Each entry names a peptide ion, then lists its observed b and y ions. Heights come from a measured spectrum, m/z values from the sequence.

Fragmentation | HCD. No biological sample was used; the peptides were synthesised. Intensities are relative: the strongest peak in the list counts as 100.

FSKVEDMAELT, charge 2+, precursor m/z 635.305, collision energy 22
1037.461 (100) = b9;
1150.545 (23) = b10;
233.150 (22) = y2;
519.234 (19) = b9++;
908.418 (15) = b8;
120.066 (13) = y1;
575.776 (12) = b10++;
837.381 (7) = b7;
454.713 (5) = b8++;
462.271 (4) = b4;
362.192 (3) = y3;
561.771 (2) = y10++;
591.314 (2) = b5;
363.203 (1) = b3;
706.341 (1) = b6

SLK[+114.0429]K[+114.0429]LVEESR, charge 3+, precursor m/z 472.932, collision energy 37
520.236 (100) = y4;
619.305 (89) = y5;
262.151 (56) = y2;
732.389 (44) = y6;
391.194 (33) = y3;
175.119 (28) = y1;
443.261 (21) = b3;
201.123 (20) = b2;
974.527 (9) = y7;
685.399 (6) = b4;
608.836 (5) = y8++

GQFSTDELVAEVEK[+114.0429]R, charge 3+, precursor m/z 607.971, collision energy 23
818.912 (100) = y13++;
186.087 (44) = b2;
745.378 (37) = y12++;
845.448 (23) = y6;
701.862 (13) = y11++;
774.410 (13) = y5;
645.368 (11) = y4;
546.299 (9) = y3;
944.516 (9) = y7;
333.156 (8) = b3;
423.227 (4) = y6++;
651.338 (4) = y10++;
878.389 (4) = b8;
175.119 (3) = y1;
417.257 (3) = y2;
472.762 (3) = y7++;
1057.600 (2) = y8;
323.188 (1) = y4++